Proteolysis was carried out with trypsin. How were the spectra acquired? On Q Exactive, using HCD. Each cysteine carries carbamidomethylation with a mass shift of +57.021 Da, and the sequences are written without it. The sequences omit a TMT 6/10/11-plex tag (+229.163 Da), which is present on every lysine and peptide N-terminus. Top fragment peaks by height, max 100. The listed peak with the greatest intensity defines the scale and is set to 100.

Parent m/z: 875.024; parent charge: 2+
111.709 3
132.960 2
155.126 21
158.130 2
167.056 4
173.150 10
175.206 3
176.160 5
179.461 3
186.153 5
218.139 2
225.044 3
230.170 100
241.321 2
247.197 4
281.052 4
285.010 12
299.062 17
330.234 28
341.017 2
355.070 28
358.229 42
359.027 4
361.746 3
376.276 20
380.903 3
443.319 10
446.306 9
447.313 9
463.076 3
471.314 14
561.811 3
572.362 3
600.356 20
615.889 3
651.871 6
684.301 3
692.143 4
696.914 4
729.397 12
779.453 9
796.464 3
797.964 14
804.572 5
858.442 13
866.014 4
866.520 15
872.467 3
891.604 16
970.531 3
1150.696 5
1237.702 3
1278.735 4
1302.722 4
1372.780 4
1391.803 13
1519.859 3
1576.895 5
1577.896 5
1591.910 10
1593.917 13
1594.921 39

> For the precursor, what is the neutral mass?
1748.033 Da, found by subtracting 1.00728 from the m/z and multiplying the difference by 2.

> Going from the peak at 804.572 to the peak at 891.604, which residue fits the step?
The match is serine (S): gap 87.032, residue mass 87.032.

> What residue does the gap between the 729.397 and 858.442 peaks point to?
The gap amounts to 129.045; the matching residue is glutamate (E) at residue mass 129.043.

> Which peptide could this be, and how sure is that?
QLEEESKAK 0.99

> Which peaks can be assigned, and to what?
y1 376.276
y2 447.313
y3 804.572
y4 891.604
y4++ 446.306
y7 1278.735
b1 358.229
b2 471.314
b3 600.356
b4 729.397
b5 858.442
b7 1302.722
b7++ 651.871
a1 330.234
a2 443.319
a3 572.362
p-H2O++ 866.014
cleaved tag 230.170

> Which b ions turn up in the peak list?
b1, b2, b3, b4, b5 and b7.

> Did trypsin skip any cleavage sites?
Cleavage was missed after K7, for a total of 1.

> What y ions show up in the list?
y1, y2, y3, y4 and y7.